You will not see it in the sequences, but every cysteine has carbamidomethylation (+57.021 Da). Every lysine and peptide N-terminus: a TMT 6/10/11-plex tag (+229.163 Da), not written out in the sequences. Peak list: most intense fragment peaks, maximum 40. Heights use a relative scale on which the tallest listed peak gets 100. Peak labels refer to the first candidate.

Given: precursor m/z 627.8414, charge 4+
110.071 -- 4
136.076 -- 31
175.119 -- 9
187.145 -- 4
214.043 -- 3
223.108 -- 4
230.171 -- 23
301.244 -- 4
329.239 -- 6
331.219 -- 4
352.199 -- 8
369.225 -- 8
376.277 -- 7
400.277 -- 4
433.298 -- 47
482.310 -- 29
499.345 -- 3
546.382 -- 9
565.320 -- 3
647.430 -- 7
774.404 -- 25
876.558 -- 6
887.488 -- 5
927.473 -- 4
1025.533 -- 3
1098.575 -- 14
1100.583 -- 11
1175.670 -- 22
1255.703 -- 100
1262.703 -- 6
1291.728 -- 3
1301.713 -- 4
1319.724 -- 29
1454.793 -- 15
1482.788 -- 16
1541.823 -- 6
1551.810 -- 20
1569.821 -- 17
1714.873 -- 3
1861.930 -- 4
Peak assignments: 376.277 is y(1) +K, 433.298 is y(2) +G, 546.382 is y(3) +I, 647.430 is y(4) +T, 331.219 is b(1) +T, 876.558 is b(4) +TKS, 1175.670 is b(7) +PSD, 1262.703 is b(8) +S, 1319.724 is b(9) +G, 1482.788 is b(10) +Y, 1569.821 is b(11) +S, 1861.930 is b(13) +YE, 1301.713 is b(9)-H2O, 1551.810 is b(11)-H2O, 1714.873 is b(12)-H2O, 1291.728 is a(9), 1454.793 is a(10), 1541.823 is a(11), 136.076 is Y immonium, 230.171 is tag ion
Peptide: TTKSPSDSGYSYETIGK (confidence 0.99)
PTMs: only the fixed ones
Theoretical neutral mass: 2507.3364 Da
Precursor error: +0.0 ppm
Matched intensity: 53%
Protein: Microtubule-associated protein 1B (MAP1B, P46821)
Protein's organism: Homo sapiens
Measured neutral mass: 2507.336 Da

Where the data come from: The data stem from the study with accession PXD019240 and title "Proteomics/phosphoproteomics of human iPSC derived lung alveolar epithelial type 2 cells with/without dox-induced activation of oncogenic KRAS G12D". Material from Homo sapiens was analysed. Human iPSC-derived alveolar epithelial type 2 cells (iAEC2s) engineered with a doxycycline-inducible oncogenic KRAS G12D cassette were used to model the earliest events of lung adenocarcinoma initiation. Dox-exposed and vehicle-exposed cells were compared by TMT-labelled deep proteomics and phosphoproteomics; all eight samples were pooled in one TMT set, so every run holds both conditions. Recorded for this sample: strain: iPSC line with NKX2-1 GFP and SFTPC tdTomato reporters; material: iPSC-derived alveolar epithelial type 2 cells; genotype: doxycycline-inducible KRAS G12D in AAVS1; extract: whole proteome; tmt mix: doxycycline vs vehicle. Digested with trypsin. These spectra were measured on Q Exactive HF-X. Where isotope peaks gave a fragment's charge, it was converted to its singly charged m/z.